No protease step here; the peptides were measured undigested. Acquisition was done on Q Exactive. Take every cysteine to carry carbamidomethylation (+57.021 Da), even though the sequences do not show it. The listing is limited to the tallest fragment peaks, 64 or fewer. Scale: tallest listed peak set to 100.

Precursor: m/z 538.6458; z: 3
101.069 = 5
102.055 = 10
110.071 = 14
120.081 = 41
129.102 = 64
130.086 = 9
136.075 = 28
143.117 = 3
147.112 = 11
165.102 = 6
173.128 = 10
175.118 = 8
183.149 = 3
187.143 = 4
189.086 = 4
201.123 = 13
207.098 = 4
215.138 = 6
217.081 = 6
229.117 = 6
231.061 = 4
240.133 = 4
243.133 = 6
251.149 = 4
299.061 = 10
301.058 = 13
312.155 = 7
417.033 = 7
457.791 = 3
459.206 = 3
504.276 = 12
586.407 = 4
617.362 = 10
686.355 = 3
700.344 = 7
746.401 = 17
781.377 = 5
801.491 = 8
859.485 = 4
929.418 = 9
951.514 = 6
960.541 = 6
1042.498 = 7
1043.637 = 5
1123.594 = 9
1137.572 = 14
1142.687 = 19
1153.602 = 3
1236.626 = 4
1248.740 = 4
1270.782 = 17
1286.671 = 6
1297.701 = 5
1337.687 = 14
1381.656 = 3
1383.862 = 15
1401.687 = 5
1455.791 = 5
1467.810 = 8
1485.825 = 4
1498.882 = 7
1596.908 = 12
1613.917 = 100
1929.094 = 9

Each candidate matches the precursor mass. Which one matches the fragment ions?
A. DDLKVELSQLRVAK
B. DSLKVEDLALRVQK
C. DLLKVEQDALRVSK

Chosen: A (DDLKVELSQLRVAK).

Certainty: secure, 99%
Matched peaks: E immonium = 102.055; y1-H2O = 129.102; y1-NH3 = 130.086; y1 = 147.112; y2-NH3 = 201.123; b2 = 231.061; y8++ = 457.791; y5 = 586.407; b6 = 700.344; y7 = 801.491; b10-H2O = 1123.594; y10 = 1142.687; y11 = 1270.782; b11 = 1297.701; y12 = 1383.862; b13 = 1467.810; y13 = 1498.882; p = 1613.917